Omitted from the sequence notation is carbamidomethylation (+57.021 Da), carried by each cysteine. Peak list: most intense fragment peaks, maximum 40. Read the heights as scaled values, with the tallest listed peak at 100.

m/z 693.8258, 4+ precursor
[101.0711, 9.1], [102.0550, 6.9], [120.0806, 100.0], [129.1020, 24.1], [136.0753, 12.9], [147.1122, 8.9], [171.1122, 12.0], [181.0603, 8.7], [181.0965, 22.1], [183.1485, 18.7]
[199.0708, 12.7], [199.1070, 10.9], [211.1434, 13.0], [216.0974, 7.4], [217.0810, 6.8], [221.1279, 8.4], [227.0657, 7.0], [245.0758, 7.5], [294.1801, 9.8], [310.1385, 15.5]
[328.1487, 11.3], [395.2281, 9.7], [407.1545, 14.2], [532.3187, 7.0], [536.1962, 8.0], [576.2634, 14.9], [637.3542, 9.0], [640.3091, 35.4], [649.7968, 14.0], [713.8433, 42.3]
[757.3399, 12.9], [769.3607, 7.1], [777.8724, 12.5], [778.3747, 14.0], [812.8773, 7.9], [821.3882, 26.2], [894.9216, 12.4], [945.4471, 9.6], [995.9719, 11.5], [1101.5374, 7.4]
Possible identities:
#1 EDPTEPLTTFSQFGSCGRTETAGRK (90%)
Mods: only the fixed ones | Molecular formula: C116H182N34O43S | Calculated mass: 2771.2821 Da | Error: -2.9 ppm | Share of listed intensity explained: 78% | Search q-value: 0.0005 | Protein: Factor VII-activating protease (HABP2, A0A5F5PJC3) | Neutral mass: 2771.274 Da | Order taken from the database: E1-D2, P3-L7, G14-T19, T21-R24
Assignments:
[101.0711, 9.1] = immonium Q, [102.0550, 6.9] = a1, [120.0806, 100.0] = immonium F, [129.1020, 24.1] = y1-18, [136.0753, 12.9] = ?, [147.1122, 8.9] = y1, [171.1122, 12.0] = internal-PT-28, [181.0603, 8.7] = ?, [181.0965, 22.1] = internal-PT-18, [183.1485, 18.7] = internal-PL-28
[199.0708, 12.7] = ?, [199.1070, 10.9] = internal-PT, [211.1434, 13.0] = internal-PL, [216.0974, 7.4] = internal-SQ, [217.0810, 6.8] = a2, [221.1279, 8.4] = y6^3, [227.0657, 7.0] = b2-18, [245.0758, 7.5] = b2, [294.1801, 9.8] = ?, [310.1385, 15.5] = internal-PTE-18
[328.1487, 11.3] = internal-PTE, [395.2281, 9.7] = ?, [407.1545, 14.2] = ?, [532.3187, 7.0] = y5, [536.1962, 8.0] = ?, [576.2634, 14.9] = ?, [637.3542, 9.0] = ?, [640.3091, 35.4] = y12^2, [649.7968, 14.0] = ?, [713.8433, 42.3] = y13^2
[757.3399, 12.9] = ?, [769.3607, 7.1] = y14-17^2, [777.8724, 12.5] = y14^2, [778.3747, 14.0] = y14^2 iso1, [812.8773, 7.9] = y15-17^2, [821.3882, 26.2] = y15^2, [894.9216, 12.4] = y16^2, [945.4471, 9.6] = y17^2, [995.9719, 11.5] = y18^2, [1101.5374, 7.4] = ?

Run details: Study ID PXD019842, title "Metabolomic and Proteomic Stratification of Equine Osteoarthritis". Taxonomy: Equus caballus. Proteolytic enzyme: trypsin. Instrument for these spectra: Q Exactive.